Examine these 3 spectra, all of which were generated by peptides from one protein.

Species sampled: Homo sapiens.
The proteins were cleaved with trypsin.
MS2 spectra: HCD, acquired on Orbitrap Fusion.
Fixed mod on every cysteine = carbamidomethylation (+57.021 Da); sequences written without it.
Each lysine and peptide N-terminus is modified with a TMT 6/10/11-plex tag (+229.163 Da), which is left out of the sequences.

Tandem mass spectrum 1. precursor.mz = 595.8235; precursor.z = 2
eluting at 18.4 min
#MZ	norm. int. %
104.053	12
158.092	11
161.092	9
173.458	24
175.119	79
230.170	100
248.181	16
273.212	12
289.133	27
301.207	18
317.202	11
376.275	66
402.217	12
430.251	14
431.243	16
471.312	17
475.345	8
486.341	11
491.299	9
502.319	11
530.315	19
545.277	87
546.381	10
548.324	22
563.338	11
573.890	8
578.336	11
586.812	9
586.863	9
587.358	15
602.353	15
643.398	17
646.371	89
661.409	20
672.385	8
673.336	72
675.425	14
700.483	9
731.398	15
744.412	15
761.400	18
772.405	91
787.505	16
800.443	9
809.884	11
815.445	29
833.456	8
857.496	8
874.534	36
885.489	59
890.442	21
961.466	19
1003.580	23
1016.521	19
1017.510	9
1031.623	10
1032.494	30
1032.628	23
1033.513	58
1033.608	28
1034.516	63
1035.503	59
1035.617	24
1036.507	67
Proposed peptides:
1. AEDQVLMR [99%]
Fragment ions: 230.170: intact tag, 772.405: b5, 646.371: y5, 545.277: b3, 175.119: y1, 673.336: b4, 885.489: b6, 289.133: y2-17, 890.442: y7, 1016.521: b7, 761.400: y6, 301.207: b1, 744.412: a5, 430.251: b2, 402.217: y3-17, 273.212: a1, 104.053: immonium M, 158.092: y1-17, 857.496: a6
Another precursor seems to contribute: SNVLGDK, charge 2, m/z 595.86; its peaks: 376.275: y1, 431.243: b2, 530.315: b3, 548.324: y3, 643.398: b4, 661.409: y4, 815.445: b6

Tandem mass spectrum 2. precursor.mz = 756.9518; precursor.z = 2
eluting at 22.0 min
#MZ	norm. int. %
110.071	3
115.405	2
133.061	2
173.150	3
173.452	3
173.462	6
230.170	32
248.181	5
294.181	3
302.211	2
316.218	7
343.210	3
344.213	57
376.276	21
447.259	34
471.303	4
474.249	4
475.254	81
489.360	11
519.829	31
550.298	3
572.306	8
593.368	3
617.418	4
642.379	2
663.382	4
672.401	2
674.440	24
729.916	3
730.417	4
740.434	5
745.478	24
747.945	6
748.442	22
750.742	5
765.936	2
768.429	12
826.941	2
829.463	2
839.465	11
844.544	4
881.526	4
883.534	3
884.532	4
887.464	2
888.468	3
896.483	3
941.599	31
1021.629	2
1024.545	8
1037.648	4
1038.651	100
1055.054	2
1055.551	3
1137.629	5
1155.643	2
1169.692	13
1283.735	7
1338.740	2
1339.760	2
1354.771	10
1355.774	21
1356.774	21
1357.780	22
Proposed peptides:
1. NMPPVAGQLK [99%]
Fragment ions: 1038.651: y8, 475.254: b2, 344.213: b1, 447.259: a2, 230.170: intact tag, 941.599: y7, 519.829: y8^2+, 745.478: y5, 674.440: y4, 748.442: precursor-17^2+, 376.276: y1, 1169.692: y9, 768.429: b5, 489.360: y2, 839.465: b6, 572.306: b3, 1024.545: b8, 316.218: a1, 747.945: precursor-18^2+, 1137.629: b9, 740.434: a5, 617.418: y3, 844.544: y6, 471.303: y7^2+, 550.298: internal PPVAGQ, 896.483: b7, 294.181: internal PPV, 1021.629: y8-17

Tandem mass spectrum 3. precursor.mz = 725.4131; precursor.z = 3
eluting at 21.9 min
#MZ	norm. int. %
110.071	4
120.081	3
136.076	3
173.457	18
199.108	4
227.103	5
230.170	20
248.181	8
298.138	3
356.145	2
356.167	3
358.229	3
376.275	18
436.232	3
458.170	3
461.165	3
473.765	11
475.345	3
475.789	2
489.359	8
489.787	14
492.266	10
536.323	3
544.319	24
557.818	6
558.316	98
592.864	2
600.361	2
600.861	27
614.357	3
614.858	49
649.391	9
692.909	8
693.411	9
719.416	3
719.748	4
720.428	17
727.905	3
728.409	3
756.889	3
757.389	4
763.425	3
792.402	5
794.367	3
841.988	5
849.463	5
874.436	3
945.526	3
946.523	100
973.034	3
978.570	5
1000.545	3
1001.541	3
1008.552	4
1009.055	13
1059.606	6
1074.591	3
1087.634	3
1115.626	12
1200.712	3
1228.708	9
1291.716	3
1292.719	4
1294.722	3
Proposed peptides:
1. FDKEHIPEACLK [99%]
Fragment ions: 946.523: y6, 558.316: b5^2+, 614.858: b6^2+, 230.170: intact tag, 376.275: y1, 720.428: y4, 489.787: b4^2+, 1115.626: b5, 473.765: y6^2+, 492.266: b2, 649.391: y3, 1228.708: b6, 489.359: y2, 1059.606: y7, 227.103: internal PE, 849.463: y5, 978.570: b4, 841.988: y10^2+, 719.748: precursor-18^3+ isotope, 110.071: immonium H, 199.108: internal PE-28, 728.409: b8^2+ isotope, 1087.634: a5, 1200.712: a6, 120.081: immonium F, 719.416: precursor-18^3+, 298.138: internal PEA, 763.425: b9^2+, 727.905: b8^2+, 458.170: internal PEAC

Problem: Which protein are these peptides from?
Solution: Dynein axonemal heavy chain 17 (DNAH17, Q9UFH2).